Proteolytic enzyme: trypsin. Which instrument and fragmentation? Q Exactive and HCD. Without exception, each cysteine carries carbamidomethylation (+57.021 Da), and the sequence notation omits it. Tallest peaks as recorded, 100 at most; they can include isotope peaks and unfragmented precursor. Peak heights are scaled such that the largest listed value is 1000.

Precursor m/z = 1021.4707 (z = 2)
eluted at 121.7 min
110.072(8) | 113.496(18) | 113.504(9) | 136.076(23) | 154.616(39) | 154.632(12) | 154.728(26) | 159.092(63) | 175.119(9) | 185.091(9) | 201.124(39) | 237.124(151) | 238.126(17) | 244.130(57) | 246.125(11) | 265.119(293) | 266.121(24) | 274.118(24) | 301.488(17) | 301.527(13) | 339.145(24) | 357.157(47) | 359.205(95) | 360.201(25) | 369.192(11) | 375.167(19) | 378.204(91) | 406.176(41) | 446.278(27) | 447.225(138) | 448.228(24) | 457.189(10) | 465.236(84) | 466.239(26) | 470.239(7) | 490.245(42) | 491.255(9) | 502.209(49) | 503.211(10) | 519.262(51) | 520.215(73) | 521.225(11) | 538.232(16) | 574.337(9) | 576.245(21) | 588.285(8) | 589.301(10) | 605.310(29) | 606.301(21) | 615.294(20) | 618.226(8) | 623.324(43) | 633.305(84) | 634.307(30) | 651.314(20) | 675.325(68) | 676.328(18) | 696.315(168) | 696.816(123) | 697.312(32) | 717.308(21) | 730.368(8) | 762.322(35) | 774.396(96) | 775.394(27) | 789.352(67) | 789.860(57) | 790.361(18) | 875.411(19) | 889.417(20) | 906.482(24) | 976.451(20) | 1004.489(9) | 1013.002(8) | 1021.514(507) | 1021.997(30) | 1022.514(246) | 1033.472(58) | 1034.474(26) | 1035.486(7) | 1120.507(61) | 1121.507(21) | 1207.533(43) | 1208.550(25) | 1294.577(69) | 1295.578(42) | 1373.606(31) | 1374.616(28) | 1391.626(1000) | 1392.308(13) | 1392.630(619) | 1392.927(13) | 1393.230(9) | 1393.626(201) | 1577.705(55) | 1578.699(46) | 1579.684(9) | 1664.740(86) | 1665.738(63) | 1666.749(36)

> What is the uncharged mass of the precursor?
That works out to 2040.927 Da: (m/z − 1.00728) × 2.

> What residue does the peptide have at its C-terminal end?
Arginine, i.e. R.

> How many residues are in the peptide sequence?
It has 20 residues.

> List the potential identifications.
TYISWPSSSGSDVGGAMPSR, probability 99%

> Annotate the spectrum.
136.08 immonium Y, 159.09 immonium W, 175.12 y1, 185.09 int(PS), 201.12 int(IS), 237.12 a2, 238.13 a2+i, 246.13 int(SW-CO), 265.12 b2, 266.12 b2+i, 274.12 int(SW), 359.21 y3, 378.20 b3, 447.23 b4-H2O, 448.23 b4-H2O+i, 465.24 b4, 466.24 b4+i, 490.25 y4, 503.21 int(PSSSGS), 623.32 a5, 633.31 b5-H2O, 634.31 b5-H2O+i, 651.31 b5, 675.33 y7, 676.33 y7+i, 696.32 y15²⁺, 696.82 y15²⁺+i, 697.31 y15²⁺+2i, 774.40 y8, 775.39 y8+i, 789.35 y16²⁺, 789.86 y16²⁺+i, 790.36 y16²⁺+2i, 889.42 y9, 976.45 y10, 1033.47 y11, 1034.47 y11+i, 1035.49 y11+2i, 1120.51 y12, 1121.51 y12+i, 1207.53 y13, 1294.58 y14, 1295.58 y14+i, 1373.61 y15-H2O, 1374.62 y15-H2O+i, 1391.63 y15, 1392.63 y15+i, 1393.63 y15+2i, 1577.71 y16, 1578.70 y16+i, 1664.74 y17, 1665.74 y17+i, 1666.75 y17+2i

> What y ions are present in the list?
y1, y3, y4, y7, y8, y9, y10, y11, y12, y13, y14, y15, y16 and y17.